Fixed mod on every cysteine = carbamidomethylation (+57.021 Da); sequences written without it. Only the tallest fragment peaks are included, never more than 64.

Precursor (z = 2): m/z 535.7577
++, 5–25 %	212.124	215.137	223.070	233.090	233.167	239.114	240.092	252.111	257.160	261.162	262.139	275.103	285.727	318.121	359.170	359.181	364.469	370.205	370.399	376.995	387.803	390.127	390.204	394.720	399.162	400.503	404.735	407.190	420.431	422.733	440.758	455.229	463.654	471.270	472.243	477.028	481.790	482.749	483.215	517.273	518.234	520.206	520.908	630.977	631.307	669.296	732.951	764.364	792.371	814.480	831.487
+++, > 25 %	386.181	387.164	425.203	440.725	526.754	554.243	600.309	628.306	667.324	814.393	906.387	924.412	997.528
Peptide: QQFIEYDK (0.99)
Mods: none; Theoretical neutral mass: 1069.5080 Da; Precursor mass error: -6.7 ppm; Explained intensity: 49%; Cleavages seen: 6 of 7; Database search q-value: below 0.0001; Source protein: Reticulocalbin-2 (RCN2, Q0VCQ9); Species: Bos taurus
Peak annotations: 239.114 (b2-H2O); 240.092 (b2-NH3); 262.139 (y2); 386.181 (b3-H2O); 387.164 (b3-NH3); 407.190 (y3-H2O); 425.203 (y3); 517.273 (b4); 526.754 (prec-H2O²⁺); 554.243 (y4); 628.306 (b5-H2O); 667.324 (y5); 814.393 (y6); 906.387 (b7-H2O); 924.412 (b7)

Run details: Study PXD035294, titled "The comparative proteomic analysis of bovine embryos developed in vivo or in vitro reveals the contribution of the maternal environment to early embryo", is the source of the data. The sample was sourced from Bos taurus. The proteins were cleaved with trypsin. The mass spectrometer was timsTOF.